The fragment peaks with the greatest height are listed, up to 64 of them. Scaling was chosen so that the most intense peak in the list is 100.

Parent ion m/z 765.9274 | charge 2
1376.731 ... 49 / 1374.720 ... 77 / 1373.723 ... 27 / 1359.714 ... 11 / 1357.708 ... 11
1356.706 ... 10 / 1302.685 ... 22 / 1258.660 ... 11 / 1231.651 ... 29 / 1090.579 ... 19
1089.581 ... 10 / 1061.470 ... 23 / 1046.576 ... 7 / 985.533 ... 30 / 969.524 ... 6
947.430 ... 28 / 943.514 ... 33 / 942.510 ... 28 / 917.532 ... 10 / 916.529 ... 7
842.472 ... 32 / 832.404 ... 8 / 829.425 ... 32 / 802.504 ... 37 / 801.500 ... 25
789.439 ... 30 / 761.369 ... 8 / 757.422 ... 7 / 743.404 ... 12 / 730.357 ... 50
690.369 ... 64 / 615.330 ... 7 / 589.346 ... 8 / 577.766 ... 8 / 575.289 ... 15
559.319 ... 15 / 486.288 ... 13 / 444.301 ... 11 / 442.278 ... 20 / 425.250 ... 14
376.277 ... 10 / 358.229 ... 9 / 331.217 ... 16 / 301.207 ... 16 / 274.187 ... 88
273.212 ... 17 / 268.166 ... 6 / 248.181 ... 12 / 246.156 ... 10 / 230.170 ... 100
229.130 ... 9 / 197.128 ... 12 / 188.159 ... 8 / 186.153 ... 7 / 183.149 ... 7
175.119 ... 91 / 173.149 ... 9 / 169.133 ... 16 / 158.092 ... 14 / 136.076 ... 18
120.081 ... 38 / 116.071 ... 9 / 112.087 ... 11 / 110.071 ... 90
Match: (+229.16)-AGQEDVLFPVAR (very high, 99%)
Elemental formula: C66[13C]4H112N17[15N]O20
Theoretical neutral mass: 1529.8405 Da
Mass error: -0.2 ppm
Intensity explained: 39%
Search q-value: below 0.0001
Taxon: Homo sapiens
Measured neutral mass: 1529.840 Da
Stretches of unproven order: P9-V10
Peak assignments:
mz,ion
175.12,y1+
246.16,y2+
442.28,y4+
589.35,y5+
801.50,y7+
916.53,y8+
301.21,b1+
358.23,b2+
486.29,b3+
615.33,b4+
730.36,b5+
829.43,b6+
942.51,b7+
1089.58,b8+
158.09,y1-NH3+
229.13,y2-NH3+
425.25,y4-NH3+
273.21,a1+
757.42,parent-NH3++
268.17,int PVA
112.09,imm R-NH3
120.08,imm F
230.17,tag ion
943.51,b7+ isotope

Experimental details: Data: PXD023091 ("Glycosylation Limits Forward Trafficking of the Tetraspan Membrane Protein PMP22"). Sample: Homo sapiens. Sample details: strain: HEK293; material: cell lysate; treatment: anti-myc co-immunoprecipitation (PMP22 bait); extract: anti-myc immunoprecipitate; method: TMT 6-plex, MudPIT LC-MS/MS. Digestion was done with trypsin. Tandem mass spectra were obtained by HCD.